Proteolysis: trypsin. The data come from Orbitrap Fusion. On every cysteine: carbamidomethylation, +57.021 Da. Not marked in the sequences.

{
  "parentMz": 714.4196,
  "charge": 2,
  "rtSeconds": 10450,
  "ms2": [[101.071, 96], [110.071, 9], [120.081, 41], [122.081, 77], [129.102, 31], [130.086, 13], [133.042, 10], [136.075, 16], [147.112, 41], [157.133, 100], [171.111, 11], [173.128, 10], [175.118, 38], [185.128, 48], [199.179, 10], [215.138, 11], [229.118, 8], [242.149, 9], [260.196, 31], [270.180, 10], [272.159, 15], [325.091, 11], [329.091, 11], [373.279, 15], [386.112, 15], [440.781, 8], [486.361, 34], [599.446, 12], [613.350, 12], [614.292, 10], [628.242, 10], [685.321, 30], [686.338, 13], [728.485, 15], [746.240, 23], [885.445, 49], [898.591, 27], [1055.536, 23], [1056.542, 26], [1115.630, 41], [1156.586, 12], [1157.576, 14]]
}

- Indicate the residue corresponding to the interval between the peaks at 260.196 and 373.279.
  The gap is 113.083, which matches leucine or isoleucine (L/I), residue mass 113.084.

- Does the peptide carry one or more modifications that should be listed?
  No modification to report.

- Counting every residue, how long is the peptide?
  The peptide is 13 residues long.

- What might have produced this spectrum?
  * ALQGCGLEILLIK [99%]

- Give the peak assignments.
  147.112 (y1 +K), 260.196 (y2 +I), 373.279 (y3 +L), 486.361 (y4 +L), 599.446 (y5 +I), 728.485 (y6 +E), 898.591 (y8 +GL), 1115.630 (y10 +GC), 185.128 (b2 +AL), 1055.536 (b10), 129.102 (y1-H2O), 130.086 (y1-NH3), 613.350 (y11-H2O²⁺), 157.133 (a2), 101.071 (imm(Q)), 133.042 (imm(C(cam))), 1056.542 (b10 isotope)
Further peaks fit a co-eluting peptide: VGLTGLTVAEYFR (2+, m/z 713.39): 175.118 (y1), 270.180 (b3), 614.292 (y4), 685.321 (y5), 885.445 (y7), 1156.586 (y10)